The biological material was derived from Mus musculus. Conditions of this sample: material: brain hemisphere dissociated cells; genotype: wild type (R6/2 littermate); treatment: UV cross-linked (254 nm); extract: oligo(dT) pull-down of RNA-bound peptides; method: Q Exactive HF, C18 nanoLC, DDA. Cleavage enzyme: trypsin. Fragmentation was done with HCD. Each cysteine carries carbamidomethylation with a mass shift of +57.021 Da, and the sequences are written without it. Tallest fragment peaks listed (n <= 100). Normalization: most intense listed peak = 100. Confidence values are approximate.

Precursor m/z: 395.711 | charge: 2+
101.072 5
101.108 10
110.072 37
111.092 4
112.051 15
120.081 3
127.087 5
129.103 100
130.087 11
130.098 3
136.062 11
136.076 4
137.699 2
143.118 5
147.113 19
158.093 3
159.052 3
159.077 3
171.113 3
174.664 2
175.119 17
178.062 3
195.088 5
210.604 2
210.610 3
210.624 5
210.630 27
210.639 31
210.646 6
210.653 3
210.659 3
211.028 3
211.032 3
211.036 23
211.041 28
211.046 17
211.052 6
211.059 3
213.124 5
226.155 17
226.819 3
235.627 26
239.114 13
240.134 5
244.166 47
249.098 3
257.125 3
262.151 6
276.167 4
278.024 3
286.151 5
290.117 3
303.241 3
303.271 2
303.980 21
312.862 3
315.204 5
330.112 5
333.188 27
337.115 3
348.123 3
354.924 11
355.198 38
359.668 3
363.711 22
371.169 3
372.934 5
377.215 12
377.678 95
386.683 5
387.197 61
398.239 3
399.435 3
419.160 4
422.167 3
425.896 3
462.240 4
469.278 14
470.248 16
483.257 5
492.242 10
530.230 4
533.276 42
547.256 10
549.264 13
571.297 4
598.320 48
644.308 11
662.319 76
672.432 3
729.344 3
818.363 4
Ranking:
1) KEAM(ox)APK 0.99
Modified residues: oxidation on M4; Cleavages seen: 6 of 6; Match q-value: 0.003; Measured neutral mass: 789.407 Da
Peak labels: a1 = 101.108; y1-H2O = 129.103; y1-NH3 = 130.087; y1 = 147.113; y2-H2O = 226.155; b2-H2O = 240.134; y2 = 244.166; AM(ox)A internal = 290.117; y3 = 315.204; EAM(ox)-H2O internal = 330.112; EAM(ox) internal = 348.123; prec-CH4SO^2 = 363.711; prec-NH3^2 = 387.197; y4-CH4SO = 398.239; EAM(ox)A internal = 419.160; y4 = 462.240; y5-CH4SO = 469.278; b5-CH4SO = 483.257; b5-NH3 = 530.230; y5 = 533.276; b5 = 547.256; y6-CH4SO = 598.320; b6 = 644.308; y6 = 662.319